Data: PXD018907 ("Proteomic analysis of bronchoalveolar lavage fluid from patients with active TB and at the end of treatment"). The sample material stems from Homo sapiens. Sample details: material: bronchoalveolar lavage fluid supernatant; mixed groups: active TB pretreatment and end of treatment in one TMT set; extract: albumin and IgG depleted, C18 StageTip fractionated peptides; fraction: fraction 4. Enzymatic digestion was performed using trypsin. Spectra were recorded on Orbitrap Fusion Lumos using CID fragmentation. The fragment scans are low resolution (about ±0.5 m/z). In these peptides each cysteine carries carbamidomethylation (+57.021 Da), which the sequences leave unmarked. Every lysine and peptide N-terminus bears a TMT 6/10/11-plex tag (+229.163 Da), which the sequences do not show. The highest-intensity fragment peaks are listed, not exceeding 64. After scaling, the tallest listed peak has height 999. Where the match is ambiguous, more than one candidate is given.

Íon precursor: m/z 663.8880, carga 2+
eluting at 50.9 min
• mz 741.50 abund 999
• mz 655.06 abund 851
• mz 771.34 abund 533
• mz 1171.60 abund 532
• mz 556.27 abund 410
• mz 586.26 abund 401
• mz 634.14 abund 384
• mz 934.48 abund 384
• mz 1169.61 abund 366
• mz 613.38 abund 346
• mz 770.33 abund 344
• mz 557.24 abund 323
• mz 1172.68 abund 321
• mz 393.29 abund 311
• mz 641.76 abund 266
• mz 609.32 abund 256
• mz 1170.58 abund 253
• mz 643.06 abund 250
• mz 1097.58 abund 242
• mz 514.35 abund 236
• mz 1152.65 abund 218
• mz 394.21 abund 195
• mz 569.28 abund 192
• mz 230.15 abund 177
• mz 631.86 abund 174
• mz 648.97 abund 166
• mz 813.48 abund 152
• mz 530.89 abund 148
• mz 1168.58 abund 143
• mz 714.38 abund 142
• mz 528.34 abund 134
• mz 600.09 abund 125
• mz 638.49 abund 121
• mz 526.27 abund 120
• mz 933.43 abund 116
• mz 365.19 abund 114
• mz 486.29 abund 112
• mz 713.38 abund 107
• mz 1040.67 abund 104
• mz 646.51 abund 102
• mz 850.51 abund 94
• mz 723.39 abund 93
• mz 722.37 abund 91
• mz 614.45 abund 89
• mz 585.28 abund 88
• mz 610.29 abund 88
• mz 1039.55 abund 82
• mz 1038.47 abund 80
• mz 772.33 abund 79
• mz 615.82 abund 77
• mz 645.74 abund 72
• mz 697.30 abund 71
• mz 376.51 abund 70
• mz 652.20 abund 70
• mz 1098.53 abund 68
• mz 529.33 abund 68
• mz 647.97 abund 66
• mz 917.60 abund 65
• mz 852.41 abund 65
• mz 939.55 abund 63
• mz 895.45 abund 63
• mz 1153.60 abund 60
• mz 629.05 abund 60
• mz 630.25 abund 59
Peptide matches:
  GGGLVQPGGSLR (99%)
Chemical formula: C54[13C]4H100N17[15N]O17
Calculated monoisotopic mass: 1325.7618 Da
Share of listed intensity explained: 36%
Cleavages seen: 7 of 11
Measured neutral mass: 1325.761 Da
Specificity: one end was not made by the enzyme
Stretches of unproven order: G2-L4, P7-G8, G9-S10
Peak identities: 486.29 a4, 514.35 b4, 569.28 y6-NH3, 586.26 y6, 613.38 b5, 614.45 b5 M+1, 655.06 precursor-H2O(2+), 697.30 y7-NH3, 714.38 y7, 723.39 b6-H2O, 741.50 b6, 813.48 y8, 895.45 b8, 934.48 b9-H2O, 1039.55 b10, 1040.67 y11, 1152.65 b11, 1153.60 b11 M+1